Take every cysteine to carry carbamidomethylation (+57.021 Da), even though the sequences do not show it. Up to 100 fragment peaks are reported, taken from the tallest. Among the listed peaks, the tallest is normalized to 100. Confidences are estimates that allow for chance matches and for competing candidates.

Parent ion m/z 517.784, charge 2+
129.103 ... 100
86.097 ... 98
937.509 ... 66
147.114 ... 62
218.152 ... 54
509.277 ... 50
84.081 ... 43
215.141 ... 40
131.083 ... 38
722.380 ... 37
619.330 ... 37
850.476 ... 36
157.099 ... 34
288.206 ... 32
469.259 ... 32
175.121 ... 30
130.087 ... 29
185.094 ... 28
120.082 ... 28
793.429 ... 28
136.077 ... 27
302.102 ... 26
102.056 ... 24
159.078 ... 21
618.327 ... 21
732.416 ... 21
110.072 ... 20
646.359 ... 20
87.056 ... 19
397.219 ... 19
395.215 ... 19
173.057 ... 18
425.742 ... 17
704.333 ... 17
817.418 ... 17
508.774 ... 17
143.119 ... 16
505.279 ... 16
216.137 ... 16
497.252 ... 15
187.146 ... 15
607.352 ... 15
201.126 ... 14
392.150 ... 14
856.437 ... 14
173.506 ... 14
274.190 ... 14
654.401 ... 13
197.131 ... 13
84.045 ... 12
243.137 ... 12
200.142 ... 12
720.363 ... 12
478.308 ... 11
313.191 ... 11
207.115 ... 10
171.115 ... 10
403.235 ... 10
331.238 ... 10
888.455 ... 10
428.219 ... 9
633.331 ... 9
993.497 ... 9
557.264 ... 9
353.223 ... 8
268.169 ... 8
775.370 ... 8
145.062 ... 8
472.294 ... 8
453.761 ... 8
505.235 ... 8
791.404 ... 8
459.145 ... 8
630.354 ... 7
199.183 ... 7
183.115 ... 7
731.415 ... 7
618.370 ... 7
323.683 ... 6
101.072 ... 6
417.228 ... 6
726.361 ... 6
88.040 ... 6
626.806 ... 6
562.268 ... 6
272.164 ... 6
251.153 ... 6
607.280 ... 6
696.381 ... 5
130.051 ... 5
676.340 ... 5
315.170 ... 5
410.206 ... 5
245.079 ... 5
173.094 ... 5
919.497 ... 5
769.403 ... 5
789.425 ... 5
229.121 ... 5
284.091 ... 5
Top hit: PSKDEFIAK
Confidence in the match: 99%
Mods: none
Calculated monoisotopic mass: 1033.5444 Da
Matched intensity: 52%
Backbone bonds with an ion: 8 of 8
Organism: Saccharomyces cerevisiae
Peptide ends: one end was not made by the enzyme
Order not fixed by the main ion series: none
Ion assignments: 84.045 imm E-H2O; 84.081 imm K-NH3; 86.097 imm L/I; 88.040 imm D; 102.056 imm E; 120.082 imm F; 129.103 y1-H2O; 130.087 y1-NH3; 147.114 y1; 157.099 a2; 185.094 b2; 200.142 y2-H2O; 201.126 y2-NH3; 218.152 y2; 313.191 b3; 331.238 y3; 392.150 internal-DEF; 410.206 b4-H2O; 417.228 y7-NH3++; 425.742 y7++; 428.219 b4; 469.259 y8++; 478.308 y4; 505.235 internal-DEFI; 509.277 prec-NH3++; 557.264 b5; 607.352 y5; 676.340 a6; 704.333 b6; 722.380 y6; 789.425 a7; 817.418 b7; 850.476 y7; 888.455 b8; 919.497 y8-H2O; 937.509 y8

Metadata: The sample material stems from Saccharomyces cerevisiae. Recorded for this sample: method: nano C18 LC, Orbitrap Fusion DDA, label-free. Digested with trypsin. Fragment ions were generated by HCD.